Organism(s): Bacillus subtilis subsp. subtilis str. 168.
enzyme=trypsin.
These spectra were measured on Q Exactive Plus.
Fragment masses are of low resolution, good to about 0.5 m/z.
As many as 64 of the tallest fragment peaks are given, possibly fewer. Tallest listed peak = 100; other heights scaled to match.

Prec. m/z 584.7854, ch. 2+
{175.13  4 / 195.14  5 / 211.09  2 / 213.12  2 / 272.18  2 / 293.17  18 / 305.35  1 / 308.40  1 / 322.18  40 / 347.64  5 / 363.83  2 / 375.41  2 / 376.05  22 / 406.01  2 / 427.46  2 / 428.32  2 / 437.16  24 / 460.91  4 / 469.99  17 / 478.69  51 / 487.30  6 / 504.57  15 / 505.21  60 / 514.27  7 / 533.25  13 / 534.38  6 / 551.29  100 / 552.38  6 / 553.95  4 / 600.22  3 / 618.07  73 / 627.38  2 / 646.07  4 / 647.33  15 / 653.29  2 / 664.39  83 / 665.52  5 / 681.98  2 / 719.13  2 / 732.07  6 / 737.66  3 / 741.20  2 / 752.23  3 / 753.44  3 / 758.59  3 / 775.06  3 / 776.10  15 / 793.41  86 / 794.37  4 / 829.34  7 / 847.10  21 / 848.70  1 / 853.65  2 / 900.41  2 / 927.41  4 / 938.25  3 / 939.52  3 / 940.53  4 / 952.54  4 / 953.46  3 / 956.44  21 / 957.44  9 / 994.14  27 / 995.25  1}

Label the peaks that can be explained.
y1 +R (175.13); y2 +F (322.18); y3 +D (437.16); y4 +N (551.29); y5 +I (664.39); y6 +E (793.41); y7 +Y (956.44); y7++ (478.69); y8++ +A (514.27); b2 +[Formyl]-LA (213.12); b3 +Y (376.05); b4 +E (505.21); b5 +I (618.07); b7 +ND (847.10); b8 +F (994.14); y4-H2O (533.25); y5-NH3 (647.33); y7-NH3 (939.52); y7-H2O++ (469.99); b2-H2O (195.14); b4-H2O (487.30); b5-H2O (600.22); b7-H2O (829.34); y4-H2O isotope (534.38); y4 isotope (552.38); y5 isotope (665.52); y6 isotope (794.37); y7 isotope (957.44); b8 isotope (995.25)

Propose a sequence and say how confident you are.
[Formyl]-LAYEINDFR
Confidence in the match: 90%

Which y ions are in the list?
y1, y2, y3, y4, y5, y6, y7 and y8.

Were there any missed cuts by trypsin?
No missed sites.

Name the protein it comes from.
Small ribosomal subunit protein bS6 (rpsF, P21468), residues 48 to 56.

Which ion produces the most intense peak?
That's y4 at m/z 551.29, in other words the last 4 residues (NDFR), charge 1+.